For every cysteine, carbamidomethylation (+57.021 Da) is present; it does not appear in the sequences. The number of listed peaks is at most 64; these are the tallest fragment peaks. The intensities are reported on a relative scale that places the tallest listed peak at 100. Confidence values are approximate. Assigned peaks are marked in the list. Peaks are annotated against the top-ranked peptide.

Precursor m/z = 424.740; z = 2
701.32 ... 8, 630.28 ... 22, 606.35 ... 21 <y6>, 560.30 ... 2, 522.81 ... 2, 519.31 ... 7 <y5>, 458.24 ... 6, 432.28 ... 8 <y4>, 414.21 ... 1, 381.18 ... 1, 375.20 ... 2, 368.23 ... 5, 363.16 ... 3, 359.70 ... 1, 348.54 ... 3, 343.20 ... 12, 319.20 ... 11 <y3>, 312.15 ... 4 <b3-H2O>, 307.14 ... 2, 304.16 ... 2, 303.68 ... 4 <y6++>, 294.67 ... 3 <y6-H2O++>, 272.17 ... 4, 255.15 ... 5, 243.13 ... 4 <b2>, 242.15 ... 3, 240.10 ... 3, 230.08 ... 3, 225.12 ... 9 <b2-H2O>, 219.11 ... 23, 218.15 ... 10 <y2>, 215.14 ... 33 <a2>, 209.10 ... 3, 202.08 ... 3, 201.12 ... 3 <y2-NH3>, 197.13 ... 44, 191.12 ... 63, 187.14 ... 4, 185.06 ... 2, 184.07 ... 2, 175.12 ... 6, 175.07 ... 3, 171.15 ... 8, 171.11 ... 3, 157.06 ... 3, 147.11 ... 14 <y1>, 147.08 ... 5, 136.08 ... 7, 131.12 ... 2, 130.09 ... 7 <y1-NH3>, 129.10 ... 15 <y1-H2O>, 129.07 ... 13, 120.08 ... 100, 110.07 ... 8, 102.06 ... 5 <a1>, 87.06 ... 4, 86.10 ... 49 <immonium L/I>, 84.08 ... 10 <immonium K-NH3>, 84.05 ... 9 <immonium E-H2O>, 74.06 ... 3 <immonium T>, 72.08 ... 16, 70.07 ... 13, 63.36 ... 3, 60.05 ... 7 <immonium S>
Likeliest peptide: EISSLTAK 99%
PTMs: none | Theoretical neutral mass: 847.4651 Da | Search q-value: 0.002 | Protein: Myosin heavy chain, muscle (PSYICH_LOCUS1747, A0A9P0CBR1) | Protein positions: 1083-1090 | Neutral mass: 847.465 Da

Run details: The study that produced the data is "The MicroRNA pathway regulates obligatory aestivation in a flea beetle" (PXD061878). The sample was sourced from Psylliodes chrysocephalus. Recorded for this sample: material: whole body, adult females (pool of 4). Protease for the digest: trypsin. Instrument used: Q Exactive. Fragmentation used: HCD.